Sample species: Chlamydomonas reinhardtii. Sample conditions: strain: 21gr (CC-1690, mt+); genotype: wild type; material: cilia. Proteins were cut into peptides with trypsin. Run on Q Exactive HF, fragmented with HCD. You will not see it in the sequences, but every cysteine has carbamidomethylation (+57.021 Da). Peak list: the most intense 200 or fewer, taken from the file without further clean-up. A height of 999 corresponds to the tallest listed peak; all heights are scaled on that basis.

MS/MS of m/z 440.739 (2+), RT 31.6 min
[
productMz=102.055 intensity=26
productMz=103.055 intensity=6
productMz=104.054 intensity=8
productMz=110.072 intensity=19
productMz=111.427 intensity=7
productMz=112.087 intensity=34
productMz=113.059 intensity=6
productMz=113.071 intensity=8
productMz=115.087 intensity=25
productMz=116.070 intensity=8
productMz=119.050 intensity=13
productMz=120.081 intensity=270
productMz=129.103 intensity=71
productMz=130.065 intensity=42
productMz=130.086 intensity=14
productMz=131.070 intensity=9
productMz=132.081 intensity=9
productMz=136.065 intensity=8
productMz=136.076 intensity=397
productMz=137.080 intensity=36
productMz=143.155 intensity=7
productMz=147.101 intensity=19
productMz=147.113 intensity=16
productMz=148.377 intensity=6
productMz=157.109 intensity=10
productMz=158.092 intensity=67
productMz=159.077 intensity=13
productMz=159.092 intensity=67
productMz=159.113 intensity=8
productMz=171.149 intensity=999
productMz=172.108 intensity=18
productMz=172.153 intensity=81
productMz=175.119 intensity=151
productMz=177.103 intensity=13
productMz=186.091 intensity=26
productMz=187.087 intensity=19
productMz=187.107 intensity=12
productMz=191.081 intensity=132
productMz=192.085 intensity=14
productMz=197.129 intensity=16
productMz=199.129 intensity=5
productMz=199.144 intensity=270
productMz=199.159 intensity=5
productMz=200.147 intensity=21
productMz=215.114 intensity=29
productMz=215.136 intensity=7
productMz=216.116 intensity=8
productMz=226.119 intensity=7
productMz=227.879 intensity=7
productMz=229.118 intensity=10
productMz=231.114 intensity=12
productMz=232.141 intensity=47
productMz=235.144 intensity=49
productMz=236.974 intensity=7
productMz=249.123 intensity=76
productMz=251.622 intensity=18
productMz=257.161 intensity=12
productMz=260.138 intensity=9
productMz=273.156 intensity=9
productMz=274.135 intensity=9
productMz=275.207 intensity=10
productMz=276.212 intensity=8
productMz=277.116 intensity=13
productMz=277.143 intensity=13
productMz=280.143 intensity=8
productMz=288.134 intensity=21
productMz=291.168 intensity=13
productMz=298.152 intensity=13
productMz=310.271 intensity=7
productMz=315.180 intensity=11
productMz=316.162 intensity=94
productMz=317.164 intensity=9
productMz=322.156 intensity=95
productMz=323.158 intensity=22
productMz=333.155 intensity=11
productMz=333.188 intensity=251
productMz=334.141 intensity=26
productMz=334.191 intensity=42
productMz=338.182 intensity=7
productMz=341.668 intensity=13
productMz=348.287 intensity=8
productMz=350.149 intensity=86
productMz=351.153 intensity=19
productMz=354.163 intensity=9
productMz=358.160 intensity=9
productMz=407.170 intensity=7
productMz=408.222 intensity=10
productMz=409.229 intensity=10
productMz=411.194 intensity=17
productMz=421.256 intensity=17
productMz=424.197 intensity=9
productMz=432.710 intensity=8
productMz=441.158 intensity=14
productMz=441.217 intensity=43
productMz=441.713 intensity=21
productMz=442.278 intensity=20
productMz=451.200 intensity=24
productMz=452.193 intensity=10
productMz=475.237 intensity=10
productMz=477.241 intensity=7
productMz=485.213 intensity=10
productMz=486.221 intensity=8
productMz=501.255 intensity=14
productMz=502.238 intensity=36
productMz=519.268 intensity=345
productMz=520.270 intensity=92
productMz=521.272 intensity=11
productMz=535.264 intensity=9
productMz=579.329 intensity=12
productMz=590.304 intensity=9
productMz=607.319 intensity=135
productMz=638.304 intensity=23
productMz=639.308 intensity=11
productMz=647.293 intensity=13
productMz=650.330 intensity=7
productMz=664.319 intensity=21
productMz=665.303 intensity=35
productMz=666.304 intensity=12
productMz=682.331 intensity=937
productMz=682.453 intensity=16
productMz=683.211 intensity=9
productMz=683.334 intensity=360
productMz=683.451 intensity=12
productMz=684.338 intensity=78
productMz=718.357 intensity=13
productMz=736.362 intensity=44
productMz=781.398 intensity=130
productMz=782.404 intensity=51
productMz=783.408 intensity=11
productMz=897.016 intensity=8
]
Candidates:
* VVYWTGR - confident, 99%
Mods: none
Calculated mass: 879.4603 Da
Matched intensity: 74%
Backbone bonds with an ion: 6 of 6
Protein's organism: Chlamydomonas reinhardtii
Order not shown by the fragments: none
Fragment annotation: 112.09 is imm. R-NH3 | 136.08 is imm. Y | 137.08 is imm. Y 13C | 157.11 is y_1-H2O | 158.09 is y_1-NH3 | 159.08 is TG internal | 159.09 is imm. W | 171.15 is a_2 | 172.15 is a_2 13C | 175.12 is y_1 | 199.14 is b_2 | 200.15 is b_2 13C | 215.11 is y_2-NH3 | 216.12 is y_2-NH3 13C | 232.14 is y_2 | 251.62 is y_4-NH3++ | 260.14 is y_4++ | 288.13 is WT internal | 315.18 is y_3-H2O | 316.16 is y_3-NH3 | 317.16 is y_3-NH3 13C | 322.16 is YW-CO internal | 323.16 is YW-CO internal 13C | 333.16 is y_5-NH3++ | 333.19 is y_3 | 334.19 is y_3 13C | 341.67 is y_5++ | 350.15 is YW internal | 351.15 is YW internal 13C | 451.20 is YWT internal | 501.26 is y_4-H2O | 502.24 is y_4-NH3 | 519.27 is y_4 | 520.27 is y_4 13C | 521.27 is y_4 13C2 | 664.32 is y_5-H2O | 665.30 is y_5-NH3 | 666.30 is y_5-NH3 13C | 682.33 is y_5 | 683.33 is y_5 13C | 684.34 is y_5 13C2 | 781.40 is y_6 | 782.40 is y_6 13C | 783.41 is y_6 13C2